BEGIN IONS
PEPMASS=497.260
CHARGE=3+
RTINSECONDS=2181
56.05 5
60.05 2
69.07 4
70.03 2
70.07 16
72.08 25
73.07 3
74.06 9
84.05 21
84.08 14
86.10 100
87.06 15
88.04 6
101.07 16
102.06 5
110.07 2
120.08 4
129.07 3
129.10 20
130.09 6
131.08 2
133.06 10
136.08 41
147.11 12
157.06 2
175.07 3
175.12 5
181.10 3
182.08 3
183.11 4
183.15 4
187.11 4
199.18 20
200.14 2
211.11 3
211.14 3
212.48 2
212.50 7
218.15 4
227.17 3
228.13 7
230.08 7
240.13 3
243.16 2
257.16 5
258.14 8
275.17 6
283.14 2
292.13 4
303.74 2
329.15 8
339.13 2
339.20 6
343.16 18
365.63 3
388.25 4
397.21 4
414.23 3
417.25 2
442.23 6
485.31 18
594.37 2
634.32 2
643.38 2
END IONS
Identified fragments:
- L/I immonium, 86.10
- Y immonium, 136.08
- V immonium, 72.08
- Q-NH3 immonium, 84.05
- y1-H2O, 129.10
- y4, 485.31
- b3, 343.16
- P immonium, 70.07
- Q immonium, 101.07
- N immonium, 87.06
- K-NH3 immonium, 84.08
- y1, 147.11
- y1²⁺, 74.06
- y2-NH3, 258.14
- int. NDV, 329.15
- b2, 228.13
- int. ND, 230.08
- int. PLQ, 339.20
- D immonium, 88.04
- y2, 275.17
- y1-NH3, 130.09
- b4, 442.23
- y2-H2O, 257.16
- int. PL-CO, 183.15
- y3, 388.25
- int. YQ, 292.13
- int. PL, 211.14
- a4, 414.23
- b2-NH3, 211.11
- y4²⁺, 243.16
- y6, 643.38
- a2, 200.14
Matches:
#1 INDVYQNGTPLQK (0.99)
Chemical formula: C65H104N18O22 | Theoretical neutral mass: 1488.7573 Da | Intensity explained: 77% | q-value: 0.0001 | Species: Fructobacillus tropaeoli | Neutral mass: 1488.758 Da

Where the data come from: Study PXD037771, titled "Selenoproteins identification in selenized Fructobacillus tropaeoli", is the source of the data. The sample was sourced from Fructobacillus tropaeoli. Conditions of this sample: strain: CRL 2034; material: cell-free extract; medium: MRSf; time: 24 h growth; extract: size-exclusion chromatography selenium peak fraction, trypsin digest. The digestion used trypsin. Acquisition: HCD on Q Exactive HF.